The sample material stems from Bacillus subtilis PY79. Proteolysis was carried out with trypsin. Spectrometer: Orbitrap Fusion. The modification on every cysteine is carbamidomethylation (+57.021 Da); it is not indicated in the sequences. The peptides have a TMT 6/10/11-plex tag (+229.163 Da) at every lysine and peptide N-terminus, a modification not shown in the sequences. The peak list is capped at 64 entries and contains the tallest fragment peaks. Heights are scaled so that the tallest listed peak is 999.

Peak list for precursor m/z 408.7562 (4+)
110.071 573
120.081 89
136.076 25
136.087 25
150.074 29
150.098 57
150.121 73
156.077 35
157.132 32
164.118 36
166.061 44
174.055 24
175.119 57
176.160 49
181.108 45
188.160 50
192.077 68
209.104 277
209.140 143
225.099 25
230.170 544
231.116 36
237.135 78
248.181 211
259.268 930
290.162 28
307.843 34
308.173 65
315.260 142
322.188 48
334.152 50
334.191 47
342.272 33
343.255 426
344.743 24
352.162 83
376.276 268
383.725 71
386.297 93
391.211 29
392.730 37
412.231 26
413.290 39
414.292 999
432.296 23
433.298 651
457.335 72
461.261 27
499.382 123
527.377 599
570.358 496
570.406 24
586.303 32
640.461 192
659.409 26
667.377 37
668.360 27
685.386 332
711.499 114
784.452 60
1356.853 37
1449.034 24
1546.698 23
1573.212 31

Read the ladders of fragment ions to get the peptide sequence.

Neutral precursor mass: 1630.996 Da, from m/z 408.7562 at charge 4+.

y ions in order from the C-terminus, measured from water plus a proton (19.018):
y1 376.276: +357.258 = K(+229.16)
y2 433.298: +57.022 = G
y3 570.358: +137.060 = H
y4 685.386: +115.028 = D
y5 784.452: +99.066 = V
Step from the last y ion to MH+: 847.55 = a gap, left open

b series, N-terminal end first, starting from the mass of a proton (1.007):
b1 343.255: +342.248 = L/I with the terminal +229.16
b2 414.292: +71.037 = A
b3 527.377: +113.085 = L/I
b4 640.461: +113.084 = L/I
b5 711.499: +71.038 = A

Between the cleavages of b 711.499 and y 784.452, by the precursor mass: 137.06 = H

The matched sequence, IAIIAHVDHGK, has a theoretical mass of 1630.992 Da. The steps do not tell L from I, so the letters chosen there are not shown by the ladders.

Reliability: 0.99
Interpreted peaks: 110.071: immonium H | 181.108: int(AH-CO) | 209.104: int(AH) | 209.140: int(HV-CO) | 230.170: intact tag | 237.135: int(HV) | 307.843: y6^3 | 308.173: int(AHV) | 315.260: a1 | 322.188: int(IAH) | 334.191: y4-H2O^2 | 343.255: b1 | 352.162: int(HVD) | 376.276: y1 | 383.725: y5-H2O^2 | 386.297: a2 | 392.730: y5^2 | 414.292: b2 | 433.298: y2 | 461.261: y6^2 | 499.382: a3 | 527.377: b3 | 570.358: y3 | 640.461: b4 | 667.377: y4-H2O | 668.360: y4-NH3 | 685.386: y4 | 711.499: b5 | 784.452: y5